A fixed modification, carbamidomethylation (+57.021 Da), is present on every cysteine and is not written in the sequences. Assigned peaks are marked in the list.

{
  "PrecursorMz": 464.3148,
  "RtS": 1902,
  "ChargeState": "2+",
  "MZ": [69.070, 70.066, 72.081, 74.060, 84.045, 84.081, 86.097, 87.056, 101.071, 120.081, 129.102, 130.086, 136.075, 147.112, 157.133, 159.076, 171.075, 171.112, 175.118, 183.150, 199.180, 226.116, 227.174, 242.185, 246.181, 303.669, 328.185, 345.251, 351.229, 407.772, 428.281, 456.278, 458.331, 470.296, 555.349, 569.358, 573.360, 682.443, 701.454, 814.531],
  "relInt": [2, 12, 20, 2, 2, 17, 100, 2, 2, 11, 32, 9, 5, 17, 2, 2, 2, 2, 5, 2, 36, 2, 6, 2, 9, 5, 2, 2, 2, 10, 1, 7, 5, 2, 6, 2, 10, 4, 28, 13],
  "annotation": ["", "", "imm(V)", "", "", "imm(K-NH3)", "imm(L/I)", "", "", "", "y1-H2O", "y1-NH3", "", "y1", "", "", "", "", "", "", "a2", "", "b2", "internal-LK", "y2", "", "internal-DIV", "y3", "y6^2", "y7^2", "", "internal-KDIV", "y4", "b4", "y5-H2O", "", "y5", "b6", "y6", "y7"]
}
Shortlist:
- ILKDIVVK	secure, 99%
Molecular formula: C44H82N10O11; Calculated mass: 926.6165 Da; Error: -1.5 ppm; Explained intensity: 84%; Bonds covered: 7 of 7; Order not shown by the fragments: none

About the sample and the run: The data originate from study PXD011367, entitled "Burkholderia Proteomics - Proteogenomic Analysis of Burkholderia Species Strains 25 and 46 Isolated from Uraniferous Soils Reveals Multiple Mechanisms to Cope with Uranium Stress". The sample material stems from Burkholderia sp. H5.7(2011). Recorded for this sample: strain: SRS-46; genome: SAMN08567954; material: cells; treatment: untreated (no uranium); dose: 0 µM uranium; time: 1 day; medium: 4 M medium with 0.04% yeast extract. Proteins were proteolysed with trypsin. Instrument of acquisition: Q Exactive.